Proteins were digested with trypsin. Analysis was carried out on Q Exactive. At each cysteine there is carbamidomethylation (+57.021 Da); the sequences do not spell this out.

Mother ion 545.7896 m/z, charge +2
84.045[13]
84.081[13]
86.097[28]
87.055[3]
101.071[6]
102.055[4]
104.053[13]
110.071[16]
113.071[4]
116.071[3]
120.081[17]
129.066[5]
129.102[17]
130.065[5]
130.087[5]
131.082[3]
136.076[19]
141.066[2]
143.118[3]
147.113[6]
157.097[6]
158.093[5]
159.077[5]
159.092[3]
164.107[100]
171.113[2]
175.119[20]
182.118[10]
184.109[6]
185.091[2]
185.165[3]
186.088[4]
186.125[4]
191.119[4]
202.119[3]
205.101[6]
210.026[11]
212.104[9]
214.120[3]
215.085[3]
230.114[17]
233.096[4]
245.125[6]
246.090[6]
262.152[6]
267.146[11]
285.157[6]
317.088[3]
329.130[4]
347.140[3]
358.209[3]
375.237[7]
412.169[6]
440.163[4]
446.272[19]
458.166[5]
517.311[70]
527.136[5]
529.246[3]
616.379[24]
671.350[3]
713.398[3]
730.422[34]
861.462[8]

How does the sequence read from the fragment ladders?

Taking the precursor at m/z 545.7896 with its charge of 2+, we get a neutral mass of 1089.565 Da.

y-ion series, C-terminus onward, starting at 19.018 (water plus a proton):
y1 175.119: +156.101 = R
y2 262.152: +87.033 = S
y3 375.237: +113.085 = L/I
y4 446.272: +71.035 = A
y5 517.311: +71.039 = A
y6 616.379: +99.068 = V
y7 730.422: +114.043 = N
y8 861.462: +131.040 = M
Delta mass, final y ion to intact peptide (MH+): 229.11 = a mass that would fit Q + T

b series, read from the N-terminus, starting from a proton (1.007):
b 129.066: +128.059 = a mass that would fit Q, or A + G
b 230.114: +101.048 = T

These steps get as far as (128.059 Da)TMNVAALSR, leaving the gaps open. Mass does not tell L from I, so L stands for either.

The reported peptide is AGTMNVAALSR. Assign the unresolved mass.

128.059 = AG (calculated 128.059)
Calculated mass 1089.560 Da; observed 1089.565 Da.

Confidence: 0.99
Ion assignments: 86.097: immonium L/I, 87.055: immonium N, 101.071: a2, 104.053: immonium M, 129.066: b2, 131.082: internal GT-CO, 141.066: internal GT-H2O, 143.118: internal VA-CO, 158.093: y1-NH3, 159.077: internal GT, 171.113: internal VA, 175.119: y1, 186.125: internal NV-CO, 202.119: a3, 205.101: internal TM-CO, 212.104: b3-H2O, 214.120: internal NV, 215.085: internal TM-H2O, 230.114: b3, 233.096: internal TM, 245.125: y2-NH3, 246.090: internal MN, 262.152: y2, 285.157: internal NVA, 329.130: internal TMN-H2O, 347.140: internal TMN, 358.209: y3-NH3, 375.237: y3, 446.272: y4, 458.166: b5-NH3, 517.311: y5, 616.379: y6, 713.398: y7-NH3, 730.422: y7, 861.462: y8